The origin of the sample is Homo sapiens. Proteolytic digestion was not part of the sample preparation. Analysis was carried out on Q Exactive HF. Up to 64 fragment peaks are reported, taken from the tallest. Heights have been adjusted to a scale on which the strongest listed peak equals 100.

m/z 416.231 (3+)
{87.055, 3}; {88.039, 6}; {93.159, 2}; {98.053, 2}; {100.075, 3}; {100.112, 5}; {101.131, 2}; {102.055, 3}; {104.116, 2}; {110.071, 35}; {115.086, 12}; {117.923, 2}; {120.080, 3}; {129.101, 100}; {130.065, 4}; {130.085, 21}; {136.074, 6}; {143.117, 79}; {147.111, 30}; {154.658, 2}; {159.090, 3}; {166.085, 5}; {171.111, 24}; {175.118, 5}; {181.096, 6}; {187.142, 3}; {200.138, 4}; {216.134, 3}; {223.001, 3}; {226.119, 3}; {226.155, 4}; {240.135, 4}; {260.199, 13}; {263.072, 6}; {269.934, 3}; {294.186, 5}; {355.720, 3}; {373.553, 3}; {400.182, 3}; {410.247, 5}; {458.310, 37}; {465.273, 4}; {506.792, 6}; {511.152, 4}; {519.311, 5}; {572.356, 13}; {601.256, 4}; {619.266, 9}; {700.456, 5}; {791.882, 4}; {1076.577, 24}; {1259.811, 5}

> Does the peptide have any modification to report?
Yes (oxidation on M3).

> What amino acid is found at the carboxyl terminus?
Lysine (K)

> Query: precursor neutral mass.
1245.671 Da [(m/z − 1.00728) × 3].

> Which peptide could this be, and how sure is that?
AVM(ox)DNKNPTIK (99%)

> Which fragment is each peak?
147.111 → y1
260.199 → y2
458.310 → y4
572.356 → y5
700.456 → y6
465.273 → y8++
1076.577 → y9
171.111 → b2
130.085 → y1-NH3
143.117 → a2
263.072 → int(M(ox)D)
87.055 → imm N
88.039 → imm D

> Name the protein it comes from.
Cytoskeleton-associated protein 5 (CKAP5, Q14008), residues 403 to 413.

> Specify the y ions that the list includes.
y1, y2, y4, y5, y6, y8 and y9.

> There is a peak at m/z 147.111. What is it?
m/z 147.111 is due to y1, that is, the last residue (K), charge 1+.

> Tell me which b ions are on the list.
b2.